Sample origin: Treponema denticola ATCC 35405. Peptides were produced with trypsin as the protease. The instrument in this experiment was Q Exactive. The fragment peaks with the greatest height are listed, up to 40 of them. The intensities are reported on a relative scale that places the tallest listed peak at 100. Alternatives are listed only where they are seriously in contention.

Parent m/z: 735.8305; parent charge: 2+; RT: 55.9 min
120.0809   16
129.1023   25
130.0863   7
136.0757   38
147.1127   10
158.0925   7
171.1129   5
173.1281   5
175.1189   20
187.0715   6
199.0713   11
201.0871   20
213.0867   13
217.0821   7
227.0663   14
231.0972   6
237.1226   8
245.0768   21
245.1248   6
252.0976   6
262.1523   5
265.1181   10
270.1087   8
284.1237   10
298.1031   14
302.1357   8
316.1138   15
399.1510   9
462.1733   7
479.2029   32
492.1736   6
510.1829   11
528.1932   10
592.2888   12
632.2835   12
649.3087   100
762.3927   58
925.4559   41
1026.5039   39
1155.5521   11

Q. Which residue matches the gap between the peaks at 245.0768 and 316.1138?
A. The peaks are 71.0370 apart, matching alanine (A) with residue mass 71.0371.

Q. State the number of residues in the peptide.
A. Residues: 13.

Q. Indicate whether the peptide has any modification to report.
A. Yes; carbamidomethylation on C11.

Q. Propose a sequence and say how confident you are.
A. EDAETYIGLGC(cam)SR [confident, 99%]

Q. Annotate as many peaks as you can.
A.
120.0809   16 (?)
129.1023   25 (?)
130.0863   7 (?)
136.0757   38 (Imm-Y)
147.1127   10 (?)
158.0925   7 (y1-NH3)
171.1129   5 (internal-IG)
173.1281   5 (?)
175.1189   20 (y1)
187.0715   6 (internal-DA)
199.0713   11 (?)
201.0871   20 (internal-AE)
213.0867   13 (internal-ET-H2O)
217.0821   7 (a2)
227.0663   14 (b2-H2O)
231.0972   6 (internal-ET)
237.1226   8 (internal-TY-CO)
245.0768   21 (b2)
245.1248   6 (y2-NH3)
252.0976   6 (?)
262.1523   5 (y2)
265.1181   10 (internal-TY)
270.1087   8 (?)
284.1237   10 (internal-AET-H2O)
298.1031   14 (b3-H2O)
302.1357   8 (internal-AET)
316.1138   15 (b3)
399.1510   9 (?)
462.1733   7 (y4-NH3)
479.2029   32 (y4)
492.1736   6 (?)
510.1829   11 (?)
528.1932   10 (b5-H2O)
592.2888   12 (y5)
632.2835   12 (y6-NH3)
649.3087   100 (y6)
762.3927   58 (y7)
925.4559   41 (y8)
1026.5039   39 (y9)
1155.5521   11 (y10)

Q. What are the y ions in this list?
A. y1, y2, y4, y5, y6, y7, y8, y9 and y10.

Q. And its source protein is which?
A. Deoxyribose-phosphate aldolase (deoC, Q73QJ5), residues 191 to 203.